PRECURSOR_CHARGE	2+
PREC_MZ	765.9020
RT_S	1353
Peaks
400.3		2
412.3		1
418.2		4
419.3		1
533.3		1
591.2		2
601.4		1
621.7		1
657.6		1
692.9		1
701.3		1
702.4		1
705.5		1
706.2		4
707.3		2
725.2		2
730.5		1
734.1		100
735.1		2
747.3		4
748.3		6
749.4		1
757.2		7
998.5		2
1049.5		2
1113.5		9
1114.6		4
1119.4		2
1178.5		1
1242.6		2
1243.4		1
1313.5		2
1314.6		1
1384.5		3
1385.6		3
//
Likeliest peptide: AAIRPVAM[Oxidation]TADEAAK
Confidence: 0.99
Mods: oxidation on M8
Molecular formula: C64H111N19O22S
Calculated mass: 1529.7872 Da
Error: +1.5 ppm
Protein: Pyruvate:ferredoxin oxidoreductase (SAMN02745229_01393, A0A1M5XY24)
Protein's organism: Butyrivibrio fibrisolvens
Measured neutral mass: 1529.789 Da
Cleavage: one end was not made by the enzyme
Order taken from the database: A1-A10
Fragment ions: 418.2 is y(4); 419.3 is y(4) isotope; 998.5 is b(10); 1113.5 is b(11); 1114.6 is b(11) isotope; 1242.6 is b(12); 1243.4 is b(12) isotope; 1384.5 is b(14); 1385.6 is b(14) isotope

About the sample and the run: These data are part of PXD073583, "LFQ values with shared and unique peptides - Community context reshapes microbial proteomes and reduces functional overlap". Cell pellets sonicated, proteins separated by SDS-PAGE with in-gel digestion, or S-Trap plus basic pH reversed-phase fractionation for pairwise pellets; supernatants enriched with StrataClean beads then gel. C18 nanoLC, CID data-dependent MS/MS on LTQ Orbitrap, Velos Pro or Elite. The sample: medium: YCFA medium. The peptides result from digestion with trypsin. Fragmentation mode: CID. Expect fragment mass errors of up to 0.5 m/z.